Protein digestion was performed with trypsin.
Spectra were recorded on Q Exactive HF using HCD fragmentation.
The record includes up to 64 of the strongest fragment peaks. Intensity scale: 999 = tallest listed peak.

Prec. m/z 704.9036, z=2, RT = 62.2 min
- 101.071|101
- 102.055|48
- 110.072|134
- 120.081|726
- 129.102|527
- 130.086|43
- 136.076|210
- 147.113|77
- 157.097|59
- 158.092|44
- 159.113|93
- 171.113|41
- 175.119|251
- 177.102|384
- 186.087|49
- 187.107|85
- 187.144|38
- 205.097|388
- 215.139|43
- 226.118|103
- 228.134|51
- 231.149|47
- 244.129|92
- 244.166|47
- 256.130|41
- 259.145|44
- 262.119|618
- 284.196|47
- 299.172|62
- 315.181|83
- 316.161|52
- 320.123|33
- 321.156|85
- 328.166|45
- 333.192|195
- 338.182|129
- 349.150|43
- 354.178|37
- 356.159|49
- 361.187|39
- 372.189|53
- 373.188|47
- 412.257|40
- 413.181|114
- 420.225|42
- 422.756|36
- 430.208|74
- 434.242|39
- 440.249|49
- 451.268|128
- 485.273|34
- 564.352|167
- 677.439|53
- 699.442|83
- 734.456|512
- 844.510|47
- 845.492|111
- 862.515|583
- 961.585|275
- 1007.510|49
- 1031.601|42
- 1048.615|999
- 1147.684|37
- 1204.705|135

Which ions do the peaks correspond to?
175.12 = y(1) +R, 338.18 = y(2) +Y, 451.27 = y(3) +I, 564.35 = y(4) +I, 677.44 = y(5) +I, 734.46 = y(6) +G, 862.52 = y(7) +Q, 961.59 = y(8) +V, 1048.62 = y(9) +S, 1147.68 = y(10) +V, 1204.71 = y(11) +G, 205.10 = b(2) +GF, 262.12 = b(3) +G, 361.19 = b(4) +V, 158.09 = y(1)-NH3, 321.16 = y(2)-NH3, 434.24 = y(3)-NH3, 845.49 = y(7)-NH3, 430.21 = b(5)-H2O, 177.10 = a(2), 333.19 = a(4), 129.10 = int. GV-CO, 157.10 = int. GV, 159.11 = int. VS-CO, 171.11 = int. GI, 186.09 = int. QG, 187.11 = int. VS, 226.12 = int. GVS-H2O, 228.13 = int. VQ, 244.13 = int. GVS, 284.20 = int. GII, 299.17 = int. QGI, 372.19 = int. SVQG, 412.26 = int. QGII, 101.07 = imm Q, 120.08 = imm F, 136.08 = imm Y

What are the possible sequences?
GFGVSVQGIIIYR (0.99)

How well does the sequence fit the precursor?
The m/z should be 704.9010 in theory, so the error is +3.7 ppm.

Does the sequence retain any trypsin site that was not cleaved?
The peptide contains none.

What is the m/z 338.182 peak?
The ion observed at m/z 338.182 is y(2). It represents the last 2 residues (YR), charge 1+.

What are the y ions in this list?
y1, y2, y3, y4, y5, y6, y7, y8, y9, y10 and y11.